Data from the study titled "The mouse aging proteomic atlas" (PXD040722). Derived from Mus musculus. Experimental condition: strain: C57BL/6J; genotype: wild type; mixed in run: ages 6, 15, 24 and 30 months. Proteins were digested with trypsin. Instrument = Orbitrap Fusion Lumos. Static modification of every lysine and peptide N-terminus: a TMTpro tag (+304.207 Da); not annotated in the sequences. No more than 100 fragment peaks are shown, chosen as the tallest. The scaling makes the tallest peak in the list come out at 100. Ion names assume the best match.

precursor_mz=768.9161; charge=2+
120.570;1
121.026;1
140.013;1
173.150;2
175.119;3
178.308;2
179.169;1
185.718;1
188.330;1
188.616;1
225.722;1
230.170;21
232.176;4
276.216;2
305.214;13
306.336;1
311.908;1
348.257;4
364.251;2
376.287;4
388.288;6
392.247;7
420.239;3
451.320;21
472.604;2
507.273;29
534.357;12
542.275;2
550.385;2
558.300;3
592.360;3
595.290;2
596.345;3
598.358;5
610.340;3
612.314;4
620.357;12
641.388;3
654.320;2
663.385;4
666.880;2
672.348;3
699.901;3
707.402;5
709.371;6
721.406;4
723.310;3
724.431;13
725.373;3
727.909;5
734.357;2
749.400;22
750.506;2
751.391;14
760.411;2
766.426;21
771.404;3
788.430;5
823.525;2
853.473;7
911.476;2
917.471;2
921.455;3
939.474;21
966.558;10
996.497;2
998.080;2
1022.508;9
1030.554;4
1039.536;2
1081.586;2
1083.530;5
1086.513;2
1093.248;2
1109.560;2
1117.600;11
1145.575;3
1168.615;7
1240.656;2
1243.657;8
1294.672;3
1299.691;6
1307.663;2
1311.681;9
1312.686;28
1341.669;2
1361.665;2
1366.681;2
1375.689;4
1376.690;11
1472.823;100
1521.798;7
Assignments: 451.320 y1 +K, 598.358 y2 +M[+15.9949], 788.430 y3 +W[+3.9949], 917.471 y4 +E, 1030.554 y5 +L, 1145.575 y6 +D, 392.247 b1 +S, 507.273 b2 +D, 620.357 b3 +L, 749.400 b4 +E, 939.474 b5 +W[+3.9949], 1086.513 b6 +M[+15.9949], 534.357 y2-64, 724.431 y3-64, 771.404 y3-17, 853.473 y4-64, 966.558 y5-64, 1081.586 y6-64, 1022.508 b6-64, 364.251 a1, 592.360 a3, 721.406 a4, 911.476 a5, 305.214 whole tag
Candidate peptides: {"SDLEW[+3.9949]M[+15.9949]K": 0.90}
Modifications: oxidation to kynurenine on W5 and oxidation on M6
Molecular formula: C55[13C]14H111N11[15N]4O21S
Theoretical neutral mass: 1535.8151 Da
Precursor error: +1.7 ppm
Bonds covered: 6 of 6
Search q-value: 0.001
Source protein: Nebulin (Neb, A0A571BF58)
Protein positions: 4353-4359
Species: Mus musculus
Neutral mass: 1535.818 Da
Residues whose order the peaks leave open: none